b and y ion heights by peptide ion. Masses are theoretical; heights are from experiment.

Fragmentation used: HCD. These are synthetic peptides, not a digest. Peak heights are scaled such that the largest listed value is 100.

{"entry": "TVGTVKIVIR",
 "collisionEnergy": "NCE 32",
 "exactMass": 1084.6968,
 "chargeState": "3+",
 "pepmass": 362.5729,
 "msms": {"175.119": [38, "y1"],"201.123": [20, "b2"],"258.145": [6, "b3"],"288.203": [13, "y2"],"314.729": [13, "y5²⁺"],"350.224": [1, "b7²⁺"],"359.193": [1, "b4"],"364.263": [6, "y6²⁺"],"387.271": [50, "y3"],"414.787": [4, "y7²⁺"],"443.298": [24, "y8²⁺"],"492.832": [5, "y9²⁺"],"500.355": [100, "y4"],"628.450": [80, "y5"],"727.519": [19, "y6"],"828.567": [2, "y7"],"885.588": [3, "y8"]}}

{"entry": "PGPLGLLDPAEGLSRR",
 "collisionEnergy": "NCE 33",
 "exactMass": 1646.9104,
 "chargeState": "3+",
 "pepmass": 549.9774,
 "msms": {"155.081": [17, "b2"],"175.119": [9, "y1"],"252.134": [6, "b3"],"294.682": [5, "y5²⁺"],"365.218": [5, "b4"],"418.252": [2, "y3"],"422.240": [4, "b5"],"443.249": [100, "y8²⁺"],"500.762": [6, "y9²⁺"],"535.324": [2, "b6"],"557.304": [18, "y10²⁺"],"588.358": [4, "y5"],"613.846": [12, "y11²⁺"],"642.357": [82, "y12²⁺"],"698.899": [27, "y13²⁺"],"747.425": [19, "y14²⁺"],"763.435": [7, "b8"],"775.936": [45, "y15²⁺"],"885.490": [11, "y8"]}}

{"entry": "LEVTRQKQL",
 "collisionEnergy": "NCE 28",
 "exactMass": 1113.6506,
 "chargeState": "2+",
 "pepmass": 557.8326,
 "msms": {"132.102": [3, "y1"],"243.134": [95, "b2"],"260.160": [23, "y2"],"342.202": [7, "b3"],"388.255": [6, "y3"],"428.256": [15, "b7²⁺"],"436.769": [54, "y7²⁺"],"443.250": [2, "b4"],"492.285": [100, "b8²⁺"],"501.291": [57, "y8²⁺"],"516.314": [2, "y4"],"599.351": [8, "b5"],"672.415": [10, "y5"],"727.410": [9, "b6"],"773.463": [38, "y6"],"855.505": [96, "b7"],"872.531": [60, "y7"],"983.563": [2, "b8"],"1001.574": [14, "y8"]}}

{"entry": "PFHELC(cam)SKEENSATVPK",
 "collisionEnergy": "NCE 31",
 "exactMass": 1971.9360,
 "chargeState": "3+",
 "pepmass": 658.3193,
 "msms": {"147.113": [15, "y1"],"244.166": [100, "y2"],"245.128": [7, "b2"],"343.234": [2, "y3"],"382.187": [10, "b3"],"444.282": [2, "y4"],"511.230": [9, "b4"],"595.307": [3, "y11²⁺"],"602.351": [3, "y6"],"624.314": [7, "b5"],"629.282": [9, "b10²⁺"],"675.322": [2, "y12²⁺"],"686.304": [3, "b11²⁺"],"731.864": [6, "y13²⁺"],"765.338": [3, "b13²⁺"],"784.345": [6, "b6"],"796.385": [11, "y14²⁺"],"815.862": [5, "b14²⁺"],"845.436": [7, "y8"],"864.915": [15, "y15²⁺"],"871.377": [2, "b7"],"938.449": [6, "y16²⁺"],"974.479": [15, "y9"],"999.472": [2, "b8"]}}